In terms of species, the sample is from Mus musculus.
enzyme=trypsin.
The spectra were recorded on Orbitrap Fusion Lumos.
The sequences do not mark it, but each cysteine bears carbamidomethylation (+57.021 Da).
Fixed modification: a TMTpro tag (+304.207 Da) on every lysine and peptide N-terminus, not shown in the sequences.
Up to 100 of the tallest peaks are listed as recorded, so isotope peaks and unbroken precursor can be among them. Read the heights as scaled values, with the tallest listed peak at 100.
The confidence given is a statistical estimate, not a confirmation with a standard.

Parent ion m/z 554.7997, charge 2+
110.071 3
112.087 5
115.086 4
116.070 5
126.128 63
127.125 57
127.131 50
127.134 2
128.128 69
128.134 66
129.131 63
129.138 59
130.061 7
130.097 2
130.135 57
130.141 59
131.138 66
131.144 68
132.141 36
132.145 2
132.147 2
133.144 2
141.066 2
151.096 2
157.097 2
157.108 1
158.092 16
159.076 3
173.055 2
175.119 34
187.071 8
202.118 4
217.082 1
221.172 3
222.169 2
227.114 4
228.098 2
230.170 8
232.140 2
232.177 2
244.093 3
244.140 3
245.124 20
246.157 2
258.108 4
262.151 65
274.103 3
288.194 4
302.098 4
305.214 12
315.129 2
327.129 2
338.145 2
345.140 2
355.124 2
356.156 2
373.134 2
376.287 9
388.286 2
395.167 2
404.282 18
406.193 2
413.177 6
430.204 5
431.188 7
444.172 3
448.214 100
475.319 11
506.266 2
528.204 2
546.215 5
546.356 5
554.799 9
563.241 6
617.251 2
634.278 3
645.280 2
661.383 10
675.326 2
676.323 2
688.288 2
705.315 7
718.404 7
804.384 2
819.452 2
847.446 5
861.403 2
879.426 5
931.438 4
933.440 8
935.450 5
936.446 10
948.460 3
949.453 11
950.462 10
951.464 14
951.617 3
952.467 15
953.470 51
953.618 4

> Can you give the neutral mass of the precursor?
1107.585 Da, obtained as 2 × (m/z − 1.00728).

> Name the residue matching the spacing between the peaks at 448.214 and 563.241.
The spacing comes out at 115.027. That corresponds to aspartate (D), residue mass 115.027.

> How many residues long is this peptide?
Length: 8 residues.

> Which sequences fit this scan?
VAADGESR - 99%

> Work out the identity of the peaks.
  112.09 imm. R-NH3
  126.13 reporter ion
  127.13 reporter ion
  127.13 reporter ion
  127.13 reporter ion
  128.13 reporter ion
  128.13 reporter ion
  129.13 reporter ion
  129.14 reporter ion
  130.14 reporter ion
  130.14 reporter ion
  131.14 reporter ion
  131.14 reporter ion
  132.14 reporter ion
  132.15 reporter ion
  132.15 reporter ion
  133.14 reporter ion
  157.11 y1-H2O
  158.09 y1-NH3
  159.08 int. AD-CO
  173.06 int. DG
  175.12 y1
  187.07 int. AD
  217.08 int. ES
  244.09 int. ADG
  244.14 y2-H2O
  245.12 y2-NH3
  258.11 int. AAD
  262.15 y2
  274.10 int. GES
  302.10 int. DGE
  305.21 cleaved tag
  315.13 int. AADG
  373.13 int. ADGE
  376.29 a1
  404.28 b1
  430.20 y4-H2O
  431.19 y4-NH3
  448.21 y4
  475.32 b2
  546.22 y5-NH3
  546.36 b3
  554.80 precursor 2+
  563.24 y5
  617.25 y6-NH3
  634.28 y6
  661.38 b4
  688.29 y7-NH3
  705.32 y7
  718.40 b5
  819.45 a6
  847.45 b6